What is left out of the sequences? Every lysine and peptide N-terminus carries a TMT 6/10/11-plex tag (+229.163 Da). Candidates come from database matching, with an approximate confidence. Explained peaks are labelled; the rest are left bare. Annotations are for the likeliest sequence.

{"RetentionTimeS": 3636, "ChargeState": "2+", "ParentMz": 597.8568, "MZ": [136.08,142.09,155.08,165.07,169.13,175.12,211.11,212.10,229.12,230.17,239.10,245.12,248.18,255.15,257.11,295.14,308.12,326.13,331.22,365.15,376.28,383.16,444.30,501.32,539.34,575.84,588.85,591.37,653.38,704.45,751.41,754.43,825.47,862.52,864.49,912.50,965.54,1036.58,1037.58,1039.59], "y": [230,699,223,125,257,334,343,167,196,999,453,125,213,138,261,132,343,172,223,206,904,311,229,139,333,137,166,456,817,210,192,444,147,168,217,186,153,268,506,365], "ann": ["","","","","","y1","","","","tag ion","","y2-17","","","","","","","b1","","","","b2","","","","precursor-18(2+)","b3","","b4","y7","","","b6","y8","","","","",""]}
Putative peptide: TLFITGASR
Match probability: 0.99
Other candidates: none found
Mods: only the fixed ones; Chemical formula: C51[13C]4H92N13[15N]O15; Monoisotopic mass: 1193.6971 Da; Precursor mass error: +1.6 ppm; Intensity explained: 27%; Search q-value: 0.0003; Neutral mass: 1193.699 Da

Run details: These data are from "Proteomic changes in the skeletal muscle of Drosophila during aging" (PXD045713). The sample was prepared from Drosophila melanogaster. Experimental condition: run type: fraction series; strain: w1118; material: thorax (skeletal muscle), male; mixed conditions: age 1 week and 8 weeks; fraction: 14. The peptides come from proteins digested with trypsin. The peptide ions were fragmented by HCD; the mass spectrometer was Orbitrap Fusion.